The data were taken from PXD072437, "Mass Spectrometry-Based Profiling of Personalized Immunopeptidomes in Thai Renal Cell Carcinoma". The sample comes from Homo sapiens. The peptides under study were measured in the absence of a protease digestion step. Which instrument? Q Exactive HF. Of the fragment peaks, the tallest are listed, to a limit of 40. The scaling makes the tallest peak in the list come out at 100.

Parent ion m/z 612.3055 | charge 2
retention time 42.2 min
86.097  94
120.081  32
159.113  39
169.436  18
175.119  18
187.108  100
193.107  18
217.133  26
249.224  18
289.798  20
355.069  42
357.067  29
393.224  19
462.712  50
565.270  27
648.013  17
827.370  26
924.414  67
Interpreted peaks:
  86.097 imm L/I
  120.081 imm F
  159.113 a2
  175.119 y1
  187.108 b2
  393.224 y3
  462.712 y8²⁺
  565.270 y5
  827.370 y7
  924.414 y8
Peptide call: SVLPFDGDFAR [0.99]
Formula: C56H82N14O17
Bond coverage: 6 of 10
Species: Homo sapiens